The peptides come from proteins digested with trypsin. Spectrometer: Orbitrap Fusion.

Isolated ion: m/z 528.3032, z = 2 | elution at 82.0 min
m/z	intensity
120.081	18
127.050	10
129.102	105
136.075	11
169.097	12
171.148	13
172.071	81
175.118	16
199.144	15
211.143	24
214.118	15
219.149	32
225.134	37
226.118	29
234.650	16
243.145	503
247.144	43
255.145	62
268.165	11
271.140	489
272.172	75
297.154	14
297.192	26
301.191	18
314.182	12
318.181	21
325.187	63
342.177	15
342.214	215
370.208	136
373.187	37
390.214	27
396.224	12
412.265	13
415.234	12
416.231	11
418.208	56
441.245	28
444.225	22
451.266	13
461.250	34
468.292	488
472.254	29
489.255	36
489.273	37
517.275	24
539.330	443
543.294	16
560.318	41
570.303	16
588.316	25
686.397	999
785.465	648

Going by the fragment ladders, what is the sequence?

Precursor: m/z 528.3032; charge: 2+; neutral mass: 1054.592 Da.

y series, reading in from the C-terminus, initial value water plus a proton (19.018):
y1 175.118: +156.100 = R
y2 272.172: +97.054 = P
y4 468.292: +196.120 = perhaps P + V (order unknown)
y5 539.330: +71.038 = A
y6 686.397: +147.067 = F
y7 785.465: +99.068 = V
From the final y ion to the full peptide (MH+): 270.13 = perhaps N + R (order unknown)

b fragments, read from the N-terminus, starting with one proton (1.007):
b 172.071: +171.064 = perhaps G + N (order unknown)
b 271.140: +99.069 = V
b 370.208: +99.068 = V
b 517.275: +147.067 = F
b 588.316: +71.041 = A

Together the steps give [171.064]VVFA[196.120]PR, with each open stretch written as its mass.

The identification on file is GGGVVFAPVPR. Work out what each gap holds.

GGG accounts for the 171.064 gap (calc. 171.064).
PV accounts for the 196.120 gap (calc. 196.121).
Peptide mass: 1054.592 Da (calculated).

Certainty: 0.99
Peaks accounted for:
ion	m/z
y6	686.397
y7	785.465
a4	243.145
b4	271.140
y4	468.292
y5	539.330
a5	342.214
b5	370.208
b3	172.071
y2	272.172
y2-NH3	255.145
int. VF	247.144
a7	560.318
int. VF-CO	219.149
b7	588.316
b6	517.275
int. VFA	318.181
imm. F	120.081
b7-H2O	570.303
y1	175.118
int. GGV	214.118
int. VV	199.144
y4-NH3	451.266
int. VV-CO	171.148
int. VFAP	415.234
int. AP	169.097
int. APV	268.165